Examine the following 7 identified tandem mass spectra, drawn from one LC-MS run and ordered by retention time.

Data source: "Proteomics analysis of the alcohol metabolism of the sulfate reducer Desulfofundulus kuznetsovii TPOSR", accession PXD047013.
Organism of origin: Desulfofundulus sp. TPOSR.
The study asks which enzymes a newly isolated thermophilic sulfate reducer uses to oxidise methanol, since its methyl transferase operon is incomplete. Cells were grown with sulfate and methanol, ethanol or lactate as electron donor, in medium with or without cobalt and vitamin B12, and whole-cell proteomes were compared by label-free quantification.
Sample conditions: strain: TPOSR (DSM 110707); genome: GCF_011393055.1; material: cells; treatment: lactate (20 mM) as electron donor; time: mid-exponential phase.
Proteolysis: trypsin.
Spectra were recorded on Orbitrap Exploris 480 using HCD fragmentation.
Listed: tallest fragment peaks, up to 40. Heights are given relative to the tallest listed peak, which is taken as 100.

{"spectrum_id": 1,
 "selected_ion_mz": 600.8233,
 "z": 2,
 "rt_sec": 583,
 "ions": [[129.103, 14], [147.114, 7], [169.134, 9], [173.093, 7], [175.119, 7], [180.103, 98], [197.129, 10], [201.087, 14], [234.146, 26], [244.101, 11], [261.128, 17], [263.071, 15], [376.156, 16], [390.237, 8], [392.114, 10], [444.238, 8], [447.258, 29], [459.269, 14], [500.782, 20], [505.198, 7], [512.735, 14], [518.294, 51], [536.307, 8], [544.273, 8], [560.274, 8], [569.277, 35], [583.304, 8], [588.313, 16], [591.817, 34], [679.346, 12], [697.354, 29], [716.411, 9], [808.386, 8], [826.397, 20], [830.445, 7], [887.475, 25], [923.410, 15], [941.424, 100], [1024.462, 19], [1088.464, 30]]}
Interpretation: EALGNKEGINR
Probability correct: 99%
Calculated mass: 1199.6258 Da; Precursor mass error: +5.2 ppm; Explained intensity: 21%; Bonds covered: 8 of 10; Observed mass: 1199.632 Da
Fragment matches:
173.093,a2
175.119,y1
201.087,b2
444.238,y8^2
459.269,y4
500.782,y9^2
536.307,y10^2
588.313,y5
591.817,precursor-H2O^2
716.411,y6
830.445,y7
887.475,y8

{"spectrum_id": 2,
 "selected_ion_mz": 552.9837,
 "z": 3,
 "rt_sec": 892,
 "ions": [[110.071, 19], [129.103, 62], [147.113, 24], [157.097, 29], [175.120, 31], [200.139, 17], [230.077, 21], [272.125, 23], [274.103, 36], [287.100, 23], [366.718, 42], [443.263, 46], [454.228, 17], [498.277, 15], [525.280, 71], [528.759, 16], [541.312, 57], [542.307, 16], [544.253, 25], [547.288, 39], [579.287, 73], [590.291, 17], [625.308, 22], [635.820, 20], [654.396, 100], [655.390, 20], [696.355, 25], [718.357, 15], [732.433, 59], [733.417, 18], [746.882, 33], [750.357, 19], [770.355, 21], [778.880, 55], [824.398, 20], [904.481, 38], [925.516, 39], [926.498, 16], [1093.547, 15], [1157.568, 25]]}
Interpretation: DRVVAIVGDPTTGKTK
Probability correct: 90%
Calculated mass: 1655.9206 Da; Precursor mass error: +5.2 ppm; Explained intensity: 35%; Bonds covered: 5 of 15; Observed mass: 1655.929 Da
Fragment matches:
129.103,y1-H2O
147.113,y1
272.125,internal VGD
366.718,y7^2
541.312,b5
654.396,b6
732.433,y7
904.481,y9
925.516,b9

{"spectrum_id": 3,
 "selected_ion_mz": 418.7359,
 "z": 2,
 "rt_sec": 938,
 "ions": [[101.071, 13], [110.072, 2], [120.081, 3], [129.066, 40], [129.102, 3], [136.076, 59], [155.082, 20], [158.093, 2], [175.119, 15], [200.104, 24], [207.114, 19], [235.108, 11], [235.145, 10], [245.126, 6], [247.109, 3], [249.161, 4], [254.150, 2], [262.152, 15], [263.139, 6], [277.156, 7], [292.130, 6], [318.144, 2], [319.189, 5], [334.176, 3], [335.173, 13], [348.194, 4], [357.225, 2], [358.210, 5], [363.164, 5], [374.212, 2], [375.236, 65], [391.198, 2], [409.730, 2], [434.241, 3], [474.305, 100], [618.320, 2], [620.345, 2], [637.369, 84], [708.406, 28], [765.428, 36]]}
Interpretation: AGAYVLSR
Probability correct: 99%
Calculated mass: 835.4552 Da; Precursor mass error: +2.4 ppm; Explained intensity: 91%; Bonds covered: 7 of 7; Observed mass: 835.457 Da
Fragment matches:
101.071,a2
129.066,b2
136.076,immonium Y
158.093,y1-NH3
175.119,y1
200.104,b3
207.114,internal AY-CO
235.108,internal AY
235.145,internal YV-CO
245.126,y2-NH3
262.152,y2
263.139,internal YV
292.130,internal GAY
319.189,y5^2
334.176,internal AYV
335.173,a4
357.225,y3-H2O
358.210,y3-NH3
363.164,b4
374.212,y7-H2O^2
375.236,y3
391.198,internal GAYV
409.730,precursor-H2O^2
474.305,y4
620.345,y5-NH3
637.369,y5
708.406,y6
765.428,y7

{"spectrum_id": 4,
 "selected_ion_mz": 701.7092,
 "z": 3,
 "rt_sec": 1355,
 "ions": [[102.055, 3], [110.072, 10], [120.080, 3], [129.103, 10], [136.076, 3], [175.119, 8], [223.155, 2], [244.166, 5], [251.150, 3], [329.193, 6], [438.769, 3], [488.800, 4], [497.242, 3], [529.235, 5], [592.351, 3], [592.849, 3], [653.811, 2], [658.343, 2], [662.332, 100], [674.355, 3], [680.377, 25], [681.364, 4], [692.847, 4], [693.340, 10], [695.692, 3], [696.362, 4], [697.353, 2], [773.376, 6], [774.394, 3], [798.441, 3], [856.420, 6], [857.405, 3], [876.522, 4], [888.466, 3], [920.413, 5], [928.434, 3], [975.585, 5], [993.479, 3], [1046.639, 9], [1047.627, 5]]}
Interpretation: GPERPLLLVAHM(+15.99)DTVEPGR
Probability correct: 90%
Calculated mass: 2102.0943 Da; Precursor mass error: +5.5 ppm; Explained intensity: 64%; Bonds covered: 8 of 18; Observed mass: 2102.106 Da
Fragment matches:
102.055,immonium E
110.072,immonium H
175.119,y1
329.193,y3
438.769,b8^2
497.242,y9-CH4SO^2
529.235,y9^2
592.351,b11^2
592.849,b11^2 iso1
658.343,y6
662.332,y12-NH3^2
695.692,precursor-H2O^3
773.376,y7
856.420,y8-CH4SO
876.522,b8
920.413,y8
975.585,b9
993.479,y9-CH4SO
1046.639,b10

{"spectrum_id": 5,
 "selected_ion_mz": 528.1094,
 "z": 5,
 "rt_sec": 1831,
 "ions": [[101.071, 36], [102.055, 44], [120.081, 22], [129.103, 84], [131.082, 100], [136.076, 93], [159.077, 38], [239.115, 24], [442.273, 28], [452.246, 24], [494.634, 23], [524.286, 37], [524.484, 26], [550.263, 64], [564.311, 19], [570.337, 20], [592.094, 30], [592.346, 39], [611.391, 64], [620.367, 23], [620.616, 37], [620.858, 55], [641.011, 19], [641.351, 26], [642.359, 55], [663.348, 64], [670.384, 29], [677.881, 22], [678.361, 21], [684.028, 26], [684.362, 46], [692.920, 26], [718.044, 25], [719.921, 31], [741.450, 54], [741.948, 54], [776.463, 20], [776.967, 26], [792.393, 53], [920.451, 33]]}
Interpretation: SALSAKVQDGKIVVLEDLKLEQPR
Probability correct: 90%
Calculated mass: 2635.4909 Da; Precursor mass error: +7.5 ppm; Explained intensity: 27%; Bonds covered: 7 of 23; Observed mass: 2635.511 Da
Fragment matches:
101.071,immonium Q
102.055,immonium E
131.082,a2
159.077,b2
442.273,y7^2
564.311,y9^2
642.359,y5
670.384,y11^2
719.921,y12^2
776.463,y13^2
776.967,y13^2 iso1

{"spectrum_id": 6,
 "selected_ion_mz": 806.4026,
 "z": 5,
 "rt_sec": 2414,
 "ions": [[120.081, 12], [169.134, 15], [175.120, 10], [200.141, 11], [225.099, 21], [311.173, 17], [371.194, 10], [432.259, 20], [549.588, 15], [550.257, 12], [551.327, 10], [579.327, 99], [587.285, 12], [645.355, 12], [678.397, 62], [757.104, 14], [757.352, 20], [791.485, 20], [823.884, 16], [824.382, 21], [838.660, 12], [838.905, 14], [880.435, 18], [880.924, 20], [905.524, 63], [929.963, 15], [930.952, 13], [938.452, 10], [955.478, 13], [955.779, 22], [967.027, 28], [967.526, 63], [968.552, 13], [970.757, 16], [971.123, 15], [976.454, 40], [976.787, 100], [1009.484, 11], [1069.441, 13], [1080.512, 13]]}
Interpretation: SHM(+15.99)VM(+15.99)PHGIHATISDLVTQAHVGMDNDPVNLVFSAVR
Probability correct: 85%
Calculated mass: 4026.9503 Da; Precursor mass error: +6.5 ppm; Explained intensity: 61%; Bonds covered: 11 of 36; Observed mass: 4026.977 Da
Fragment matches:
120.081,immonium F
175.120,y1
225.099,b2
311.173,internal PVN
432.259,y4
549.588,b15^3
551.327,y10^2
579.327,y5
587.285,b16^3
678.397,y6
757.352,b14-H2O^2
791.485,y7
823.884,b15^2
824.382,b15^2 iso1
905.524,y8
929.963,b17^2
976.454,b27^3
976.787,b27^3 iso1

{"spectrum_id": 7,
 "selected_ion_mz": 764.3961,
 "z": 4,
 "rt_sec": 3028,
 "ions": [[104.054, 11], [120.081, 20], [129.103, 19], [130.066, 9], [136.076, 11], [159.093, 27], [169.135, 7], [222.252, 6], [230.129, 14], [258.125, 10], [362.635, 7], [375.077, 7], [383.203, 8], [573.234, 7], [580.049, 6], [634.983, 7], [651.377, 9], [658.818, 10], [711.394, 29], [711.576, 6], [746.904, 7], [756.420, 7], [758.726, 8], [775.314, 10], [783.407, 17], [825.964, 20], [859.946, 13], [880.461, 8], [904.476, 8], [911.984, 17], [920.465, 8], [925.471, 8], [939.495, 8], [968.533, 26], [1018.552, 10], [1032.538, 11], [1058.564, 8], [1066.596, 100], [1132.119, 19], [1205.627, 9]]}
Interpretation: WAGDTNFMPVLGDVRVISEALDTTYRK
Probability correct: 90%
Calculated mass: 3053.5281 Da; Precursor mass error: +8.9 ppm; Explained intensity: 66%; Bonds covered: 8 of 26; Observed mass: 3053.555 Da
Fragment matches:
104.054,immonium M
120.081,immonium F
129.103,y1-H2O
136.076,immonium Y
159.093,immonium W
230.129,a2
258.125,b2
383.203,y6-H2O^2
711.394,y19^3
775.314,b7-NH3
783.407,y6
825.964,y14^2
911.984,y16^2
968.533,y17^2
1066.596,y19^2
1132.119,y20^2
1205.627,y21^2